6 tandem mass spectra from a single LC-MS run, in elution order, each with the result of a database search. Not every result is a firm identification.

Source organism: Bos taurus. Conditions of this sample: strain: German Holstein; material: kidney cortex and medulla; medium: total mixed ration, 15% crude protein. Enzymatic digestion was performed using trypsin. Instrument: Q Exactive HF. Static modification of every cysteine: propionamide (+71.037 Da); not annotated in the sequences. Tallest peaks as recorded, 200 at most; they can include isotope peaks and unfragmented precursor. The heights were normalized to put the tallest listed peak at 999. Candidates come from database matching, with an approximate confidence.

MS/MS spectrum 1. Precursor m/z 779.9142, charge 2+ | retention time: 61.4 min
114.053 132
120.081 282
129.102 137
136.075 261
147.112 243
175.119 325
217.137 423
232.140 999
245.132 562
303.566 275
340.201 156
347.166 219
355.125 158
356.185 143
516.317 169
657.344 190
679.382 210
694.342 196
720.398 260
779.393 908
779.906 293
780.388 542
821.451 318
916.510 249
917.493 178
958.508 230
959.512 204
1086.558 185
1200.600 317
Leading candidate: MLINQHTLLFDGR picked at isotope +1
Assignment confidence: firm
Protein: Protein-serine/threonine kinase (PDK2, Q29RH8)
Location: 199-211
Ion assignments:
Imm-F 120.081
y1 175.119
a2 217.137
y2 232.140
b2 245.132
b3-H2O 340.201
y3 347.166
y11++ 657.344
y6 720.398
y7 821.451
y8 958.508
y8 M+1 959.512
y9 1086.558
y10 1200.600

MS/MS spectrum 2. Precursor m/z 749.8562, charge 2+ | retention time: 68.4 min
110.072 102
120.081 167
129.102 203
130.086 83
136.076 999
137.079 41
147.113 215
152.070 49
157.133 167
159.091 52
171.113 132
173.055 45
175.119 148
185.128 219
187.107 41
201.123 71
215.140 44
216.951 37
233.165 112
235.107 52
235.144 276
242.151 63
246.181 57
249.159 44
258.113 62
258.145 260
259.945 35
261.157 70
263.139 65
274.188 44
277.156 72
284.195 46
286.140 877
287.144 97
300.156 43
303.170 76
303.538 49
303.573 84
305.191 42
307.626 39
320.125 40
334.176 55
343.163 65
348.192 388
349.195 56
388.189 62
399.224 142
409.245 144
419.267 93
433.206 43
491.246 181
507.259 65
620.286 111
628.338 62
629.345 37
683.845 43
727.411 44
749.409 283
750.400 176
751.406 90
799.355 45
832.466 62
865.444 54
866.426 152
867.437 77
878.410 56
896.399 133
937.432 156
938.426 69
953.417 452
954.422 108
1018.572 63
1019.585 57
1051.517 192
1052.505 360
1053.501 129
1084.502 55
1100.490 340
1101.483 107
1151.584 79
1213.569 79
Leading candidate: DGLLFGP[+15.9949]YESQEK
Assignment confidence: fair
Ion assignments:
Imm-F 120.081
y1-H2O 129.102
y1-NH3 130.086
Imm-Y 136.076
Imm-Y M+1 137.079
y1 147.113
int(GL) 171.113
b2 173.055
a3 258.145
int(GLL) 284.195
b3 286.140
b3 M+1 287.144
b4 399.224
y4 491.246
y5 620.286
y7 896.399
y8 953.417
y8 M+1 954.422
y9 1100.490
y10 1213.569

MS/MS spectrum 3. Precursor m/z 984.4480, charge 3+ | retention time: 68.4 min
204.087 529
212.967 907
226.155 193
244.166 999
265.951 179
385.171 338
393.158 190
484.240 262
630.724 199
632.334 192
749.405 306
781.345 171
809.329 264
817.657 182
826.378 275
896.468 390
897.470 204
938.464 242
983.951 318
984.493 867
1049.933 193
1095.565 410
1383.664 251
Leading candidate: SPAEVNNNPCLENNGGCAQFCFALPK picked at isotope +1
Assignment confidence: fair
Close rivals: SPAEVNNNPCLENN[+0.9840]GGCAQFCFALPK, speculative
Protein: Low-density lipoprotein receptor-related protein 2 (LRP2, F1N6H1)
Location: 2333-2358
Ion assignments (first sequence):
y2-H2O 226.155
y2 244.166
b4 385.171
int(CFA) 393.158
b5 484.240
y6 749.405
b8 826.378
y7 896.468
y7 M+1 897.470
y9 1095.565
y12 1383.664

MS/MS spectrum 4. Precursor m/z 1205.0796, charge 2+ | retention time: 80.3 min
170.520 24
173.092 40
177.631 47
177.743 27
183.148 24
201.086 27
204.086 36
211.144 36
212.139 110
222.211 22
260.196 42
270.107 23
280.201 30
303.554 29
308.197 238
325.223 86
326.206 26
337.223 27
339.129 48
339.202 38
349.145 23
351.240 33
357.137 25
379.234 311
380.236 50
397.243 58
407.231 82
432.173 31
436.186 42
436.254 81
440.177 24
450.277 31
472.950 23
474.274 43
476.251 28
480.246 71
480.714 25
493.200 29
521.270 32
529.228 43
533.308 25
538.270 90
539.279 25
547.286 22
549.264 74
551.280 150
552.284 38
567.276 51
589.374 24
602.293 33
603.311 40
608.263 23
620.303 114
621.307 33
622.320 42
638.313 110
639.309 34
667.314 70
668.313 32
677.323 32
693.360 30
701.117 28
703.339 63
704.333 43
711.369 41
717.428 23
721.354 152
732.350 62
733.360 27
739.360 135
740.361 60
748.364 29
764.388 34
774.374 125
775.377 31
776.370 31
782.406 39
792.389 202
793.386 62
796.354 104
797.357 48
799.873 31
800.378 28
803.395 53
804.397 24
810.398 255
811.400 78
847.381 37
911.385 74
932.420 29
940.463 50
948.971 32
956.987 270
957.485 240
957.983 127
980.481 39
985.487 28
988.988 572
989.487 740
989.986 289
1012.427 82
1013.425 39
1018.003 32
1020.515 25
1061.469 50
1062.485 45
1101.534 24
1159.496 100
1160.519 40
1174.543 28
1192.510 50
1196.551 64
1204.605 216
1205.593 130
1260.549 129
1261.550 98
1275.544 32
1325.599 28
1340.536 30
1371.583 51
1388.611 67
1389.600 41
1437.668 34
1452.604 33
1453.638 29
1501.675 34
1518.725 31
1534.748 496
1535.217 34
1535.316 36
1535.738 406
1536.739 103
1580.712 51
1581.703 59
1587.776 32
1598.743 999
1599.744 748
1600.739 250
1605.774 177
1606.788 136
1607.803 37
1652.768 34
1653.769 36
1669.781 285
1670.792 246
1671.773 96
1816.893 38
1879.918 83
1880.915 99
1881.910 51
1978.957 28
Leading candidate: ATSN[+0.9840]GPPLAPLQTFTDEEMM[+15.9949]IK picked at isotope +1
Assignment confidence: good
Protein: Short/branched chain specific acyl-CoA dehydrogenase, mitochondrial (ACADSB, Q5EAD4)
Location: 44-65
Ion assignments:
b2 173.092
int(PL-CO) 183.148
int(PL) 211.144
y2 260.196
int(N[+0.9840]GP) 270.107
int(PPL) 308.197
int(PLQ) 339.202
b4-H2O 357.137
int(PPLA) 379.234
int(PPLA) M+1 380.236
y3 407.231
b5 432.173
y4-CH4SO 474.274
b6 529.228
y4 538.270
y4 M+1 539.279
int(PPLAPL) 589.374
b7-H2O 608.263
y5 667.314
y5 M+1 668.313
a8 711.369
b8-H2O 721.354
b8 739.360
b8 M+1 740.361
a9 782.406
b9-H2O 792.389
b9-H2O M+1 793.386
y6 796.354
y6 M+1 797.357
y13++ 799.873
y13++ M+1 800.378
b9 810.398
b9 M+1 811.400
y7-CH4SO 847.381
y7 911.385
y16++ 940.463
y17-CH4SO++ 956.987
y17-CH4SO++ M+1 957.485
y17-CH4SO++ M+2 957.983
y17-NH3++ 980.481
y17++ 988.988
y17++ M+1 989.487
y17++ M+2 989.986
y8 1012.427
y8 M+1 1013.425
y9 1159.496
y10-CH4SO 1196.551
y10 1260.549
y10 M+1 1261.550
y11-NH3 1371.583
y11 1388.611
y12 1501.675
y13-CH4SO 1534.748
y13-CH4SO M+1 1535.738
y13-CH4SO M+2 1536.739
y13-NH3 1581.703
y13 1598.743
y13 M+1 1599.744
y13 M+2 1600.739
y14-CH4SO 1605.774
y14-CH4SO M+1 1606.788
y14-CH4SO M+2 1607.803
y14-NH3 1652.768
y14-NH3 M+1 1653.769
y14 1669.781
y14 M+1 1670.792
y16 1879.918
y16 M+1 1880.915
y16 M+2 1881.910

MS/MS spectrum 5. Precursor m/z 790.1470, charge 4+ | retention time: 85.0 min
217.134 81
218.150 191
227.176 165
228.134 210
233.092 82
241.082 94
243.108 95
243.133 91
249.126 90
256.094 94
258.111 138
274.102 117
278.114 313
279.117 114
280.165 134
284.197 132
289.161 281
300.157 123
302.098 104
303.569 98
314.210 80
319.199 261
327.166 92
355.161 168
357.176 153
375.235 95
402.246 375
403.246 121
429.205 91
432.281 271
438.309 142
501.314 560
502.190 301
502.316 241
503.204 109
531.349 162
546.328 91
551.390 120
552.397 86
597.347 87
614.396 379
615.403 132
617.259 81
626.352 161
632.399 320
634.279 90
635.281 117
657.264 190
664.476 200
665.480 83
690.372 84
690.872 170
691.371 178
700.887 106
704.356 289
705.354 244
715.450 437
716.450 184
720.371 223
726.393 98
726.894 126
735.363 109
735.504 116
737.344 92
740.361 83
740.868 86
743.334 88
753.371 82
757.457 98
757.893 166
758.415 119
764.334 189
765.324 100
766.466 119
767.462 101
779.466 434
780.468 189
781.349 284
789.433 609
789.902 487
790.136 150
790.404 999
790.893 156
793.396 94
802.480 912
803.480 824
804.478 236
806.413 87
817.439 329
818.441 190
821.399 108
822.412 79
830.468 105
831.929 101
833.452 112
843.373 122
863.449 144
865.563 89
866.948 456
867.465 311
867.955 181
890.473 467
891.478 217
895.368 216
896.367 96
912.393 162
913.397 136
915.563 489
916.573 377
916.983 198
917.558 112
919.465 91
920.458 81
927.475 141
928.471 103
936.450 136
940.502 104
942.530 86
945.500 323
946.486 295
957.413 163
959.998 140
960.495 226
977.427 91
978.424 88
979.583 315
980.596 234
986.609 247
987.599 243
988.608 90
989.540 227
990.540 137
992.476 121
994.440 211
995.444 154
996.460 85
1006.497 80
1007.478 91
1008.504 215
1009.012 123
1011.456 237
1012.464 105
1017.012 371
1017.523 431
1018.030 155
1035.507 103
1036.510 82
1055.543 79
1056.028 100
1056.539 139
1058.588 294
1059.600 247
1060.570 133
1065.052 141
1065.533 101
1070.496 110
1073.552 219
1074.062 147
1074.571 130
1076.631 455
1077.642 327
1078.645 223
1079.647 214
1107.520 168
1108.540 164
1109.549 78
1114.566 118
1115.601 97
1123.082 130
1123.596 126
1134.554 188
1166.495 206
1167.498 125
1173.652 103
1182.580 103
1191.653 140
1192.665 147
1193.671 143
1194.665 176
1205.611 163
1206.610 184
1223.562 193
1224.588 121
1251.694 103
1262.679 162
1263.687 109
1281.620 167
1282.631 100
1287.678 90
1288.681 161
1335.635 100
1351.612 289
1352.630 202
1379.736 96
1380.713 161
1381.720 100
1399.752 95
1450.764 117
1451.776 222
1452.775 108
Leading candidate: YNLENFMVINSVAFDHADPSIFTVLTAK picked at isotope +1
Assignment confidence: firm
Protein: Homogentisate 1,2-dioxygenase (HGD, A0A3Q1N7G4)
Location: 344-371
Ion assignments:
y2 218.150
b2 278.114
b2 M+1 279.117
int(TVL) 314.210
y3 319.199
int(NLE) 357.176
y4 432.281
b4-NH3 503.204
y5 531.349
y6-H2O 614.396
y6-H2O M+1 615.403
b5-NH3 617.259
y6 632.399
b5 634.279
b5 M+1 635.281
y13-H2O++ 691.371
y14++ 757.893
b6-NH3 764.334
y7 779.466
y7 M+1 780.468
b6 781.349
precursor++++ 789.902
y15-H2O++ 822.412
y16++ 866.948
b7-NH3 895.368
b7-NH3 M+1 896.367
b7 912.393
b7 M+1 913.397
y18++ 959.998
y26+++ 960.495
y9 979.583
b8-NH3 994.440
b8-NH3 M+1 995.444
y19-NH3++ 1008.504
y19-NH3++ M+1 1009.012
b8 1011.456
b8 M+1 1012.464
y19++ 1017.012
y19++ M+1 1017.523
y19++ M+2 1018.030
y20-NH3++ 1065.052
y20++ 1073.552
y20++ M+1 1074.062
y20++ M+2 1074.571
y10 1076.631
y10 M+1 1077.642
y10 M+2 1078.645
y10 M+3 1079.647
b9-NH3 1107.520
y21-NH3++ 1114.566
y21++ 1123.082
y11-H2O 1173.652
y11 1191.653
y11 M+1 1192.665
y11 M+2 1193.671
y11 M+3 1194.665
y12 1262.679
y12 M+1 1263.687
y13 1399.752

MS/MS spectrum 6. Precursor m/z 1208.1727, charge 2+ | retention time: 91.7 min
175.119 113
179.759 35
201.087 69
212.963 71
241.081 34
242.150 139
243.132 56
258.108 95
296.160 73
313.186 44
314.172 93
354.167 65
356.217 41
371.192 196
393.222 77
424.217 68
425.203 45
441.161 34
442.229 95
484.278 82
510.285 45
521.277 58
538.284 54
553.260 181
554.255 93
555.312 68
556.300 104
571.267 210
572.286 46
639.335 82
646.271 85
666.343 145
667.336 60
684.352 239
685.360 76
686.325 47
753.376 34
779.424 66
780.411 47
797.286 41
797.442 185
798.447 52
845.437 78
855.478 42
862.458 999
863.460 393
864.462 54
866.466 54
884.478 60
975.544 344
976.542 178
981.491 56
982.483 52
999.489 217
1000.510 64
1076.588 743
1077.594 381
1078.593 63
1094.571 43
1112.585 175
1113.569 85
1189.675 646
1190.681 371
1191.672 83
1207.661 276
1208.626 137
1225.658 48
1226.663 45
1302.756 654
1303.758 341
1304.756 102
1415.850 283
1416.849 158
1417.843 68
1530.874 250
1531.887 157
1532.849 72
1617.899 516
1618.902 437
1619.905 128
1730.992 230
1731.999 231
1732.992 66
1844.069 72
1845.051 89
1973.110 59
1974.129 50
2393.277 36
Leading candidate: EALQELLSDIIITLPMLQFAR picked at isotope +1
Assignment confidence: firm
Protein: Carboxylic ester hydrolase (CES3, F1MI11)
Location: 409-429
Ion assignments:
y1 175.119
b2 201.087
int(LQ) 242.150
int(EL) 243.132
int(QE) 258.108
b3-H2O 296.160
int(ALQ) 313.186
b3 314.172
int(ELL) 356.217
int(LQE) 371.192
y3 393.222
b4-H2O 424.217
b4-NH3 425.203
b4 442.229
int(LQEL) 484.278
y4 521.277
b5-H2O 553.260
b5-NH3 554.255
b5 571.267
b6-H2O 666.343
b6-NH3 667.336
b6 684.352
b6 M+1 685.360
b7-H2O 779.424
b7-NH3 780.411
b7 797.442
b7 M+1 798.447
y7-NH3 845.437
y7 862.458
y7 M+1 863.460
y7 M+2 864.462
b8-H2O 866.466
b8 884.478
y8 975.544
y8 M+1 976.542
b9-H2O 981.491
b9 999.489
y9 1076.588
y9 M+1 1077.594
y9 M+2 1078.593
b10-H2O 1094.571
b10 1112.585
y10 1189.675
y10 M+1 1190.681
b11 1225.658
b11 M+1 1226.663
y11 1302.756
y11 M+1 1303.758
y11 M+2 1304.756
y12 1415.850
y12 M+1 1416.849
y12 M+2 1417.843
y13 1530.874
y13 M+1 1531.887
y14 1617.899
y14 M+1 1618.902
y14 M+2 1619.905
y15 1730.992
y15 M+1 1731.999
y15 M+2 1732.992
y16 1844.069
y17 1973.110
y17 M+1 1974.129